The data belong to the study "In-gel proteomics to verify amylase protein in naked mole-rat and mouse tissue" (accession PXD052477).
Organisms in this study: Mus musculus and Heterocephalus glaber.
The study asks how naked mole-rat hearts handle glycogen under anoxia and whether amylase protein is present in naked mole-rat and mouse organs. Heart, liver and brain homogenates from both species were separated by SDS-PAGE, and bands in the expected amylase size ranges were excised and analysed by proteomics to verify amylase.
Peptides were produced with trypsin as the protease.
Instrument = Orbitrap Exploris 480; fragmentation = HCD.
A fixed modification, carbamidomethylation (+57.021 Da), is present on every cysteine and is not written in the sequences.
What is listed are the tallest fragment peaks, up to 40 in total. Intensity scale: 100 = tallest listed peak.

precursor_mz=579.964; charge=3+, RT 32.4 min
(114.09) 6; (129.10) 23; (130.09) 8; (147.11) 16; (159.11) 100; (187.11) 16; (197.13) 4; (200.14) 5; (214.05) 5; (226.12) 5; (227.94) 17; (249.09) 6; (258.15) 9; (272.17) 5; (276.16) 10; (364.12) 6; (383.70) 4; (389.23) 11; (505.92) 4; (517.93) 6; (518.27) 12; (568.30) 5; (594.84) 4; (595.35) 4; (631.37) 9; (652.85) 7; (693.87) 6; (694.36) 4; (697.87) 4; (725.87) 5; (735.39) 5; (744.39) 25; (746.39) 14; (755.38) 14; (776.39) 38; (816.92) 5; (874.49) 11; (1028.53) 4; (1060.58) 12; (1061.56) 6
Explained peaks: y1-H2O (129.10), y1-NH3 (130.09), y1 (147.11), a2 (159.11), b2 (187.11), int(TM[Oxidation]) (249.09), y2-H2O (258.15), y2 (276.16), int(TM[Oxidation]D) (364.12), y3 (389.23), y12+++ (517.93), y9++ (594.84), y5 (631.37), y11-CH4SO++ (693.87), y11++ (725.87), y12-CH4SO++ (744.39), y6 (746.39), y12++ (776.39), y13-H2O++ (816.92), y7 (874.49), y8 (1060.58)
Proposed sequence: SVTM[Oxidation]DKWKDIELEK (confident)
PTMs: oxidation on M4; Formula: C76H124N18O26S; Theoretical neutral mass: 1736.8655 Da; Backbone bonds with an ion: 10 of 13; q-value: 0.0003